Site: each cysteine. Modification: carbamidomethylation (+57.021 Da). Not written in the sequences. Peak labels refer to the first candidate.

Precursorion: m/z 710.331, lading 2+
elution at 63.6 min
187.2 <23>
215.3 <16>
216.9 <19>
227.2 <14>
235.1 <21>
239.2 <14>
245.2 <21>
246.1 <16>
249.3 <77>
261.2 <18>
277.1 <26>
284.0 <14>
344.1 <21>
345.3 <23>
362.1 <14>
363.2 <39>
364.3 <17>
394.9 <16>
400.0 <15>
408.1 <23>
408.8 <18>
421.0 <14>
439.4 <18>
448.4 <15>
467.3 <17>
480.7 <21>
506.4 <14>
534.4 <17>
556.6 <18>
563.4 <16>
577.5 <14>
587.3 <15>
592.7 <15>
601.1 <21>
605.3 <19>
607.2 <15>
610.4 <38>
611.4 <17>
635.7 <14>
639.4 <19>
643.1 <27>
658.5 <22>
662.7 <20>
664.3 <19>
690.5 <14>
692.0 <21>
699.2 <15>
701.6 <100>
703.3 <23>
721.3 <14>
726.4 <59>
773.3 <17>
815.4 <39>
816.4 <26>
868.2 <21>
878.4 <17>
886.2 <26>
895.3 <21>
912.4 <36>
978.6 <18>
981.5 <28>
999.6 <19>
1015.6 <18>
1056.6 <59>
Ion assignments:
363.2  y3
639.4  y5
726.4  y6
912.4  y7
999.6  y8
1056.6  y9
277.1  b2
981.5  y8-H2O
249.3  a2
701.6  precursor-H2O^2
Sequences that fit:
1) YLSGSWSEFSTR	confident
Molecular formula: C64H90N16O21
Calculated mass: 1418.6466 Da
Backbone bonds with an ion: 7 of 11
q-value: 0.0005
Protein match: Telomerase Cajal body protein 1 (Wrap53, Q8VC51)
Order taken from the database: Y1-L2, E8-F9, S10-R12

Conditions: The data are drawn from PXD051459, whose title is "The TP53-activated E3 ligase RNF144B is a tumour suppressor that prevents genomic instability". The sample derives from Mus musculus. Experimental condition: material: oncogene-expressing (E1A, HRas G12V) mouse embryonic fibroblasts; genotype: Rnf144b knockdown (shRNA); medium: DMEM with 10% FBS. Proteins were digested with trypsin. Mass spectrometer Orbitrap Eclipse, fragmentation HCD. Expect fragment mass errors of up to 0.5 m/z.